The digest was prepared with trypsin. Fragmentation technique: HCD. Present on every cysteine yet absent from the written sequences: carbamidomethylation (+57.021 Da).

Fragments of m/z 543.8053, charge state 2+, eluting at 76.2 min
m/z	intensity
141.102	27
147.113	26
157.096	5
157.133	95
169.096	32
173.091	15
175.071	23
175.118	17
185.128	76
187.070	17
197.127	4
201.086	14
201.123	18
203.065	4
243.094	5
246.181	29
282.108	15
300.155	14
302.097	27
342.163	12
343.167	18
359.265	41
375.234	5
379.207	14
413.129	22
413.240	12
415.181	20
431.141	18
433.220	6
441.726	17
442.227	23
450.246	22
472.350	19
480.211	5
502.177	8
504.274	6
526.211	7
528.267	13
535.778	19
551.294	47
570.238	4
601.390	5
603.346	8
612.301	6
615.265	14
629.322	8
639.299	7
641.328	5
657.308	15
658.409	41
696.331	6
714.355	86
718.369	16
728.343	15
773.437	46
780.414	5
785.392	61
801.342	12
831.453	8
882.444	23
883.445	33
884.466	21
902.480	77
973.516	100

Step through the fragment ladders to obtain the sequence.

The precursor ion at m/z 543.8053 carries charge 2+, so its neutral mass is 1085.596 Da.

y series, C-terminal end first, starting from the mass of water plus a proton (19.018):
y1 147.113: +128.095 = K
y2 246.181: +99.068 = V
y3 359.265: +113.084 = L/I
y4 472.350: +113.085 = L/I
y5 601.390: +129.040 = E
y6 658.409: +57.019 = G
y7 773.437: +115.028 = D
y8 902.480: +129.043 = E
y9 973.516: +71.036 = A
Mass difference, last y ion to MH+: 113.09 = L/I

b ladder, read from the N-terminal end, beginning with a proton (1.007):
b2 185.128: +184.121 = tentatively A + L/I, order unknown
b(n) 615.265: +430.137 = an open gap
b(n) 728.343: +113.078 = L/I
The gap from the last b ion to the whole peptide (MH+, less water) is 340.25, which corresponds to an open gap

Match = IAEDGEILVK, mass (calc.) = 1085.597 Da. These steps cannot tell L from I.

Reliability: confident
Assigned peaks:
* 147.113 = y1
* 157.133 = a2
* 173.091 = internal-AE-CO
* 185.128 = b2
* 187.070 = internal-GE
* 201.086 = internal-AE
* 246.181 = y2
* 300.155 = internal-GEI
* 302.097 = internal-EDG
* 359.265 = y3
* 413.240 = internal-GEIL
* 415.181 = internal-DGEI
* 431.141 = internal-EDGE
* 472.350 = y4
* 601.390 = y5
* 615.265 = b6
* 658.409 = y6
* 728.343 = b7
* 773.437 = y7
* 884.466 = y8-H2O
* 902.480 = y8
* 973.516 = y9